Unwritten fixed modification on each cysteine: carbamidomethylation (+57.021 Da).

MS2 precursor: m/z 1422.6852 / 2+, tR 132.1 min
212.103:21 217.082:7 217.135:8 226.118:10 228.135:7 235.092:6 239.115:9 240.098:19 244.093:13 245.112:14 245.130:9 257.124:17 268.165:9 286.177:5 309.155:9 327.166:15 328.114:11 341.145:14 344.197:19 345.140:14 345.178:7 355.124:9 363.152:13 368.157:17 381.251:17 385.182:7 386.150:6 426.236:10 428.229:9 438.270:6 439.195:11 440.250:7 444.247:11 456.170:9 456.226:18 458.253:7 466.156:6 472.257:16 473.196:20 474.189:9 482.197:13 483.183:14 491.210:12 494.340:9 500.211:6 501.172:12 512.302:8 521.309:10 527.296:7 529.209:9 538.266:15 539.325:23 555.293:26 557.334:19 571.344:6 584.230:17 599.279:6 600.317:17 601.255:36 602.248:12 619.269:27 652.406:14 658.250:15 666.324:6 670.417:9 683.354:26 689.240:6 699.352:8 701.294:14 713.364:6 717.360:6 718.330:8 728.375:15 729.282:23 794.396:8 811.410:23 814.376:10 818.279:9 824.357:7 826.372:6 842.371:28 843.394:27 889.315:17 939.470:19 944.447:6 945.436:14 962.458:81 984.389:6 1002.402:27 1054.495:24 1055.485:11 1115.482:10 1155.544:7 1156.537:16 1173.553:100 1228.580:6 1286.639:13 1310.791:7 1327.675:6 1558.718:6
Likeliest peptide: GTSVVLICPQDGMEAIPNPFVQQQDT - 0.90
Modifications: only the fixed ones
Elemental formula: C122H194N32O42S2
Monoisotopic mass: 2843.3470 Da
Precursor error: +3.1 ppm
Backbone bonds with an ion: 12 of 25
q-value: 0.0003
Taxon: Mus musculus
Observed mass: 2843.356 Da
Residues the ladder does not order: G1-V4, C8-A15, P17-N18, P19-F20, D25-T26
Explained peaks: y2-18 = 217.082; y2 = 235.092; internal-SVV-18 = 268.165; internal-SVV = 286.177; internal-PNP = 309.155; b4-18 = 327.166; internal-PQD = 341.145; internal-PFV = 344.197; y3-18 = 345.140; b4 = 345.178; y3 = 363.152; internal-QQQ = 385.182; internal-CPQ = 386.150; b5-18 = 426.236; b5 = 444.247; internal-PNPF = 456.226; internal-PFVQ = 472.257; y4-18 = 473.196; y4-17 = 474.189; y4 = 491.210; internal-QQQD = 500.211; internal-PQDGM = 529.209; b6-18 = 539.325; internal-PNPFV = 555.293; b6 = 557.334; internal-PFVQQ = 600.317; y5-18 = 601.255; y5-17 = 602.248; y5 = 619.269; b7-18 = 652.406; internal-PQDGME = 658.250; b7 = 670.417; internal-PNPFVQ = 683.354; y6 = 718.330; internal-PFVQQQ = 728.375; y8-18 = 944.447; y8-17 = 945.436; y8 = 962.458; y10-18 = 1155.544; y10-17 = 1156.537; y10 = 1173.553; y11 = 1286.639; b15 = 1558.718

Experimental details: organism=Mus musculus. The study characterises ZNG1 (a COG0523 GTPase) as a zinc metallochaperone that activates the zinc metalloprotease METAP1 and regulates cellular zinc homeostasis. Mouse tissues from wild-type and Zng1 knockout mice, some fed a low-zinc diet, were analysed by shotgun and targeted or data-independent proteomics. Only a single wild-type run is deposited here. Experimental condition: genotype: wild type. Proteins were digested with trypsin. Fragmentation type: HCD.